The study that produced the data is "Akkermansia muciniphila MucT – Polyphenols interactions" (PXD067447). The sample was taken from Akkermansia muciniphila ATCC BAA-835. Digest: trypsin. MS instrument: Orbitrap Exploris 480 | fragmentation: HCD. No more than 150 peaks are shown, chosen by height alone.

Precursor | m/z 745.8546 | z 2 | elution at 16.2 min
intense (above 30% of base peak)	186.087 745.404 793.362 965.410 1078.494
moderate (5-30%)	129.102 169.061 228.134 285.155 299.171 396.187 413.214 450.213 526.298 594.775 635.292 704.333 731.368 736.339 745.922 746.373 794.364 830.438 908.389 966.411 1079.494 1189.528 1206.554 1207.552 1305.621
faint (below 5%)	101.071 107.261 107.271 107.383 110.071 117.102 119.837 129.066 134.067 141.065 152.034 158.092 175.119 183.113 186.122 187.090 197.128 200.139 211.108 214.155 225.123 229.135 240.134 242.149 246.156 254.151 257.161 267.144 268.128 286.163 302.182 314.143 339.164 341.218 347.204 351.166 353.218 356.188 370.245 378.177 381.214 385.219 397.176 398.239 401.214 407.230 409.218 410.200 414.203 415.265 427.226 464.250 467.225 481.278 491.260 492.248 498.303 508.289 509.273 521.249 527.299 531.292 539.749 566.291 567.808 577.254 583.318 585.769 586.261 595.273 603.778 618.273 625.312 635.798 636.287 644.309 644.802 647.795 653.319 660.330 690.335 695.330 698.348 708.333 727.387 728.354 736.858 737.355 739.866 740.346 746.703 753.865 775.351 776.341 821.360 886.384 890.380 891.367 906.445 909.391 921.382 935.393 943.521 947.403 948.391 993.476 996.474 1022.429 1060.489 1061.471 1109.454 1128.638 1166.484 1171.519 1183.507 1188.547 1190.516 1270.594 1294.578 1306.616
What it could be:
1) GQVQLGDGTNACTAR - 99%
Formula: C58H99N21O23S | Calculated monoisotopic mass: 1489.6943 Da | Precursor error: +0.2 ppm | Share of listed intensity explained: 71% | Backbone bonds with an ion: 13 of 14 | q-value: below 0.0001 | Protein's organism: Akkermansia muciniphila
Peak labels: 175.12 -> y1 | 246.16 -> y2 | 347.20 -> y3 | 450.21 -> y4 | 521.25 -> y5 | 635.29 -> y6 | 736.34 -> y7 | 793.36 -> y8 | 908.39 -> y9 | 965.41 -> y10 | 1078.49 -> y11 | 539.75 -> y11(2+) | 1206.55 -> y12 | 603.78 -> y12(2+) | 1305.62 -> y13 | 653.32 -> y13(2+) | 186.09 -> b2 | 285.16 -> b3 | 413.21 -> b4 | 526.30 -> b5 | 583.32 -> b6 | 698.35 -> b7 | 775.35 -> y8-H2O | 776.34 -> y8-NH3 | 890.38 -> y9-H2O | 891.37 -> y9-NH3 | 947.40 -> y10-H2O | 948.39 -> y10-NH3 | 1060.49 -> y11-H2O | 1061.47 -> y11-NH3 | 1188.55 -> y12-H2O | 1189.53 -> y12-NH3 | 594.78 -> y12-H2O(2+) | 644.31 -> y13-H2O(2+) | 644.80 -> y13-NH3(2+) | 708.33 -> y14-H2O(2+) | 169.06 -> b2-NH3 | 267.14 -> b3-H2O | 268.13 -> b3-NH3 | 396.19 -> b4-NH3 | 508.29 -> b5-H2O | 509.27 -> b5-NH3 | 566.29 -> b6-NH3 | 158.09 -> a2 | 257.16 -> a3 | 385.22 -> a4 | 498.30 -> a5 | 200.14 -> internal QV-CO | 214.16 -> internal QL-CO | 228.13 -> internal QV | 242.15 -> internal QL | 299.17 -> internal QLG | 341.22 -> internal VQL | 398.24 -> internal VQLG | 101.07 -> immonium Q | 187.09 -> b2 iso1 | 229.14 -> internal QV iso1 | 527.30 -> b5 iso1 | 595.27 -> y12-H2O(2+) iso1 | 794.36 -> y8 iso1 | 909.39 -> y9 iso1 | 966.41 -> y10 iso1 | 1079.49 -> y11 iso1 | 1207.55 -> y12 iso1 | 1306.62 -> y13 iso1
Another precursor seems to contribute: GSGDRYGQNSSGKLVAEGVEAR (3+, m/z 746.37): 531.29 -> y5 | 660.33 -> y6 | 731.37 -> y7 | 830.44 -> y8 | 935.39 -> b9 | 943.52 -> y9 | 1022.43 -> b10 | 1109.45 -> b11 | 1128.64 -> y11 | 1166.48 -> b12 | 1294.58 -> b13